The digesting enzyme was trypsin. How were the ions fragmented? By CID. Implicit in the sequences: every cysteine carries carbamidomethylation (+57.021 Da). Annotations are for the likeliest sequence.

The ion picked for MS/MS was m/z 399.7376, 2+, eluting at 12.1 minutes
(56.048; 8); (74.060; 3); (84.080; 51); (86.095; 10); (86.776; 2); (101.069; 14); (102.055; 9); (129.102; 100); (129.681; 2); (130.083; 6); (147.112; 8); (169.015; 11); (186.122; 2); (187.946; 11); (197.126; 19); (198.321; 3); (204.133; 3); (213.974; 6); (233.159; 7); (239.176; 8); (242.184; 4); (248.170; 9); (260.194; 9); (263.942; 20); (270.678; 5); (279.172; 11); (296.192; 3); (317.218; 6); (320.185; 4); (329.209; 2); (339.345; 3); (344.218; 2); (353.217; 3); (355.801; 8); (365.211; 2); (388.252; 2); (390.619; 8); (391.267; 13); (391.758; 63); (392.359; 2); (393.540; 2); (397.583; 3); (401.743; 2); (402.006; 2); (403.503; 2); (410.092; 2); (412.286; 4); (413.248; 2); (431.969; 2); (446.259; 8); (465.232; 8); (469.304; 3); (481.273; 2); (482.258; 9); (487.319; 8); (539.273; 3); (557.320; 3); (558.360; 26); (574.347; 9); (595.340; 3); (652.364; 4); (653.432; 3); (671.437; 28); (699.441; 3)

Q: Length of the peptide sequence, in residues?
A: Its length is 7 residues.

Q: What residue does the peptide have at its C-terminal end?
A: Residue: lysine (K).

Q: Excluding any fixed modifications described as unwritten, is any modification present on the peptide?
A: Yes, as follows: cyclisation to pyroglutamate on the N-terminus.

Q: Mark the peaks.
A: 84.080 is imm K-NH3; 86.095 is imm L/I; 101.069 is imm Q; 102.055 is imm E; 129.102 is y1-H2O; 147.112 is y1; 186.122 is y2-H2O; 197.126 is a2; 204.133 is y2; 317.218 is y3; 344.218 is y6^2; 353.217 is b3; 446.259 is y4; 465.232 is b4-NH3; 482.258 is b4; 557.320 is y5-NH3; 574.347 is y5; 595.340 is b5; 652.364 is b6

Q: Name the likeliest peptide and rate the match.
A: (pyro)-QIKELGK, probability 99%

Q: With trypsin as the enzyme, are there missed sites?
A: 1 in total, after K3.